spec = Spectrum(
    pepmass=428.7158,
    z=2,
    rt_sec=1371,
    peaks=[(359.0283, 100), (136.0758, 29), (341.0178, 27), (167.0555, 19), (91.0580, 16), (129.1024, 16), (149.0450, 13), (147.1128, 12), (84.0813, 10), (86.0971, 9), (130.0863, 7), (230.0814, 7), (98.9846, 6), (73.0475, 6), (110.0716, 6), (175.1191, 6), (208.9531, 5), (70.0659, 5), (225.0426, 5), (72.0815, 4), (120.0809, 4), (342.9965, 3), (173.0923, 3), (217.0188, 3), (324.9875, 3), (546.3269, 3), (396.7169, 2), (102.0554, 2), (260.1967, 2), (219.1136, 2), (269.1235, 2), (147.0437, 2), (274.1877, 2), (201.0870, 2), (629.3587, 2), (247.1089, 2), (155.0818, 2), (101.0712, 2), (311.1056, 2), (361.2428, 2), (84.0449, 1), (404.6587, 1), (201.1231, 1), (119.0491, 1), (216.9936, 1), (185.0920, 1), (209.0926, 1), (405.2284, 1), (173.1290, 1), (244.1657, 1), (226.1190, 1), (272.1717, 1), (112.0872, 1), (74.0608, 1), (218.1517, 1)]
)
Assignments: y1 147.1128; y2 260.1967; y3 361.2428; y5 546.3269; b2 311.1056; y1-H2O 129.1024; y1-NH3 130.0863; y6-CH4SO 629.3587; b2-CH4SO 247.1089; prec-CH4SO²⁺ 396.7169; immonium T 74.0608; immonium K-NH3 84.0813; immonium L/I 86.0971; immonium Y 136.0758
Leading candidate: YM(+15.99)NATLK
Match probability: 0.95
Mass error: +1.2 ppm
Share of listed intensity explained: 27%
Bonds covered: 4 of 6
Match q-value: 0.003
Protein match: BAR/IMD domain-containing adapter protein 2-like 1 (Baiap2l1, Q9DBJ3)
Location: 114-120
Protein's organism: Mus musculus
Neutral mass: 855.417 Da
Residues the ladder does not order: Y1-M2, N3-A4

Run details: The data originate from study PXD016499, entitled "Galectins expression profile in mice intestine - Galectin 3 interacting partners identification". Species of origin: Mus musculus. Experimental condition: strain: C57BL/6; material: jejunum enterocytes. The peptides result from digestion with trypsin. Frag. method: HCD.